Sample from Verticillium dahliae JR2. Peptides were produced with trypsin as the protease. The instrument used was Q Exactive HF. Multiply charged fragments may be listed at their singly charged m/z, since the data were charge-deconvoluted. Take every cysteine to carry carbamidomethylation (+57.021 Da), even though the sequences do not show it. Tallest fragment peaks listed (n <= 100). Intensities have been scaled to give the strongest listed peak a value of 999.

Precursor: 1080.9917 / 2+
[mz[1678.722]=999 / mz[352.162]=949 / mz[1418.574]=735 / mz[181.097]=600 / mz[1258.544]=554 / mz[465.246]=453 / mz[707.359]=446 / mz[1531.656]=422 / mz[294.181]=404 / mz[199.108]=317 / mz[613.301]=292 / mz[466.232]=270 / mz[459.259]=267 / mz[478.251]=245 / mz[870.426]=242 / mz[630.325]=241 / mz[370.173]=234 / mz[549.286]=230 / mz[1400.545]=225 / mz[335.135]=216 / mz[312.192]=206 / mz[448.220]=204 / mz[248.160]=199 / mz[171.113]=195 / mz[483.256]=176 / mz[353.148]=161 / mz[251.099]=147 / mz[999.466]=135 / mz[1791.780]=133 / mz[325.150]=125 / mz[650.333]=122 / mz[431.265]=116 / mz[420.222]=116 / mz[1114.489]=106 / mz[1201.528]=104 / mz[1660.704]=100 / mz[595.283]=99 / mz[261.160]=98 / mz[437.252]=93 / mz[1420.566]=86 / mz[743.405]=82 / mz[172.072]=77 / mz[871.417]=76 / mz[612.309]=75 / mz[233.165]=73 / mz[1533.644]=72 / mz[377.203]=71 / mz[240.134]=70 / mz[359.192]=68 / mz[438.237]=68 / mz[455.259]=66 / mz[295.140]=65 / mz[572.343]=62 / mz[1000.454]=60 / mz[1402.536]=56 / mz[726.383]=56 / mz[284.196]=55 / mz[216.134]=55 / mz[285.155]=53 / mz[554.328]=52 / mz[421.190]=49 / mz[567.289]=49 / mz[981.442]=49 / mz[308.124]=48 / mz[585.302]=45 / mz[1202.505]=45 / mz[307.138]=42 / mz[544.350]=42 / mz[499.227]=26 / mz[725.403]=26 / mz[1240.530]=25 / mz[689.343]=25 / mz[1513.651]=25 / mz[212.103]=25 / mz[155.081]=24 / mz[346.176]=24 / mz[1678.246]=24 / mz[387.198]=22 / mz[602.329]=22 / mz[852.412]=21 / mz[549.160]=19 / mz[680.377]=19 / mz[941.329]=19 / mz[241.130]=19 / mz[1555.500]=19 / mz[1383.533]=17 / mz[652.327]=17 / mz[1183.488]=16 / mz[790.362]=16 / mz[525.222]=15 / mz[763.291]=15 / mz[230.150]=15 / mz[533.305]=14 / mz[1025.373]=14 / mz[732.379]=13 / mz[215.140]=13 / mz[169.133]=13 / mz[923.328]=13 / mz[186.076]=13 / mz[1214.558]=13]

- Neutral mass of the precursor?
  The value is 2159.969 Da, the product of (m/z − 1.00728) and 2.

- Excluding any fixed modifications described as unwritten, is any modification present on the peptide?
  No.

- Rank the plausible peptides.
  GNPTIFICGSDEYGTATETK
Certainty: confident
Competing matches: n/a

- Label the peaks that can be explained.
  int(PT-CO): 171.113
b2: 172.072
int(PT-H2O): 181.097
int(PT): 199.108
int(NP): 212.103
int(TI): 215.140
y2-H2O: 230.150
int(IF-CO): 233.165
a3: 241.130
y2: 248.160
int(IF): 261.160
int(PTI-H2O): 294.181
int(PTI): 312.192
b4-H2O: 352.162
b4-NH3: 353.148
y3-H2O: 359.192
b4: 370.173
y3: 377.203
int(FIC): 421.190
a5: 455.259
int(PTIF): 459.259
b5-H2O: 465.246
b5-NH3: 466.232
y4: 478.251
b5: 483.256
y5: 549.286
int(PTIFI): 572.343
a6: 602.329
b6-H2O: 612.309
b6-NH3: 613.301
b6: 630.325
y6: 650.333
y7-H2O: 689.343
y7: 707.359
b7-H2O: 725.403
b7-NH3: 726.383
int(PTIFIC): 732.379
b7: 743.405
y8-H2O: 852.412
y8: 870.426
y9: 999.466
y10: 1114.489
y11: 1201.528
y12-H2O: 1240.530
y12: 1258.544
y13: 1418.574
y14-H2O: 1513.651
y14: 1531.656
y15-H2O: 1660.704
y15: 1678.722

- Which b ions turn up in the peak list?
  b2, b4, b5, b6 and b7.

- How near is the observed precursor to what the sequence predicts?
  Theoretical m/z = 1080.9913, thus error = +0.3 ppm.